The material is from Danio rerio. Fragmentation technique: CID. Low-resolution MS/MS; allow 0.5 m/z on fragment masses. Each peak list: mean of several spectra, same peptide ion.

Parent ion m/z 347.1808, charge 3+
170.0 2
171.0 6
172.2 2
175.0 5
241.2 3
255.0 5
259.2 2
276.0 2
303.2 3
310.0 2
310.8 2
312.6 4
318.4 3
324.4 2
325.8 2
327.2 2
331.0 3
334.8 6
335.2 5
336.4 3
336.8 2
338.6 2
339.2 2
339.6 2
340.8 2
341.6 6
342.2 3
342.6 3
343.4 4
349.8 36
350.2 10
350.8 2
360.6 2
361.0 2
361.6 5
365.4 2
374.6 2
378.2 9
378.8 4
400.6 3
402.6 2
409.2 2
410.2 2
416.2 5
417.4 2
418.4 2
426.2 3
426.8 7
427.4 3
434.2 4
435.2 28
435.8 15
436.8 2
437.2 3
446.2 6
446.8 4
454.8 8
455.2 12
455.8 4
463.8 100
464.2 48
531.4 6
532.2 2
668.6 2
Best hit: LGNSHDLQR
Probability correct: 0.99
Runners-up: none close
PTMs: none | Matched intensity: 38% | Backbone bonds with an ion: 6 of 8 | Stretches of unproven order: S4-D6
Explained peaks:
171.0  b2+
175.0  y1+
303.2  y2+
378.2  y6++
416.2  y3+
435.2  y7++
455.2  y8-NH3++ or y8-H2O++
463.8  y8++